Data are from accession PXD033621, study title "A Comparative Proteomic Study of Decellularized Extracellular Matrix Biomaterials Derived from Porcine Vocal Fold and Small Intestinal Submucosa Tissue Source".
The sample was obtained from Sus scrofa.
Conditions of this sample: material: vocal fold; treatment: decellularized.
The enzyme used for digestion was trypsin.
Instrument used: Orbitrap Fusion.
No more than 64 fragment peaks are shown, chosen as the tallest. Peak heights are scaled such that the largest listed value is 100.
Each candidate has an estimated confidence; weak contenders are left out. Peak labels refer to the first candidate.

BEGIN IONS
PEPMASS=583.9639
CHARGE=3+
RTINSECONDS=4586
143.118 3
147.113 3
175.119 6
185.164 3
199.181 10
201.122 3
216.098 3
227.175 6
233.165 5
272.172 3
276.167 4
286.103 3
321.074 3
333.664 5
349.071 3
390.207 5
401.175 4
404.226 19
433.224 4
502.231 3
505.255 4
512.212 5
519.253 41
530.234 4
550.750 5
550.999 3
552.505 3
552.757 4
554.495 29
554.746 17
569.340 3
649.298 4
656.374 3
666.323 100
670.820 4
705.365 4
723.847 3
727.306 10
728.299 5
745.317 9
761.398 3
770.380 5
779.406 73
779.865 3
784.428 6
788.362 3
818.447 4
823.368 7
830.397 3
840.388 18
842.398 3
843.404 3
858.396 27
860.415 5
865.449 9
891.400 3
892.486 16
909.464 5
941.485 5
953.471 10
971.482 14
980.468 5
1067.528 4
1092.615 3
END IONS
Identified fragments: y1 +R = 175.12 | y2 +T = 276.17 | y3 +Q = 404.23 | y4 +D = 519.25 | y5 +F = 666.32 | y5^2+ = 333.66 | y6 +L = 779.41 | y6^2+ = 390.21 | y7 +I = 892.49 | y9 +SL = 1092.62 | b3 +GAS = 216.10 | b5 +GQ = 401.18 | b8 +QES = 745.32 | b9 +L = 858.40 | b10 +I = 971.48 | y4-NH3 = 502.23 | y5-NH3 = 649.30 | y6-H2O = 761.40 | b6-NH3 = 512.21 | b8-H2O = 727.31 | b9-H2O = 840.39 | b10-H2O = 953.47 | b11-NH3 = 1067.53 | a9 = 830.40 | int LI-CO = 199.18 | int SL = 201.12 | int LI = 227.18
Interpretation: GASGQQESLILFDQTR
Assignment confidence: confident, 99%
Calculated monoisotopic mass: 1748.8693 Da
Mass error: +0.3 ppm
Explained intensity: 68%
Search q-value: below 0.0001
From protein: Mucin 5B, oligomeric mucus/gel-forming (MUC5B, A0A8W4FBP7)
Position in protein: 3796-3811
Organism: Sus scrofa
Order taken from the database: G1-S3, G4-Q5, Q6-E7